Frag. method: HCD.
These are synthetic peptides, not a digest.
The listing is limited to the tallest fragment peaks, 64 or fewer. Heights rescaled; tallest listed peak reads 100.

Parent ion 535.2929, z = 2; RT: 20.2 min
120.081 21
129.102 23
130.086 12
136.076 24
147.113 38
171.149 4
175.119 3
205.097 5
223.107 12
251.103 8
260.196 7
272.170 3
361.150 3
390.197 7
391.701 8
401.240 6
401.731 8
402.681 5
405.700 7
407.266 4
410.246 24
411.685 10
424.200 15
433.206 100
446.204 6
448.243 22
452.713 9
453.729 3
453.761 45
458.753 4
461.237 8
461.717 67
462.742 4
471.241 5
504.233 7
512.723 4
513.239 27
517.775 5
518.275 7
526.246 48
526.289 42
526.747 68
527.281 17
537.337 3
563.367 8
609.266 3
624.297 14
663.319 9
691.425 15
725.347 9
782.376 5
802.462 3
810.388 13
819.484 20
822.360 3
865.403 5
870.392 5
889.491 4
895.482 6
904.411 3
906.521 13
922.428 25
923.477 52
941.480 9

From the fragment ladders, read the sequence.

A neutral mass of 1068.571 Da follows from the precursor at m/z 535.2929 with charge 2+.

y series | from C-terminus | start H2O + H+ (19.018):
y1 147.113: +128.095 = K
y2 260.196: +113.083 = L/I
y3 407.266: +147.070 = F
y4 563.367: +156.101 = R
y5 691.425: +128.058 = Q
y6 819.484: +128.059 = Q
y7 906.521: +87.037 = S
MH+ minus the last y ion: 163.06 = Y

b ions in order from the N-terminus, measured from a proton (1.007):
b2 251.103: +250.096 = tentatively S + Y, order unknown
b? 663.319: +412.216 = an unassigned stretch
b? 810.388: +147.069 = F
b? 923.477: +113.089 = L/I
How far from the last b ion to MH+ minus water? 128.09 = K

The peptide assignment is YSQQRFLK, for which the calculated mass is 1068.572 Da. The steps do not tell L from I, so the letters chosen there are not shown by the ladders.

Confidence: confident
Peak assignments: 120.081 imm(F) | 129.102 y1-18 | 130.086 y1-17 | 136.076 imm(Y) | 147.113 y1 | 223.107 a2 | 251.103 b2 | 260.196 y2 | 361.150 b3-18 | 401.731 y6-17^2 | 405.700 b6^2 | 407.266 y3 | 410.246 y6^2 | 453.729 b7-17^2 | 453.761 y7^2 | 526.289 prec-18^2 | 563.367 y4 | 663.319 b5 | 691.425 y5 | 802.462 y6-17 | 810.388 b6 | 819.484 y6 | 889.491 y7-17 | 895.482 a7 | 906.521 y7 | 923.477 b7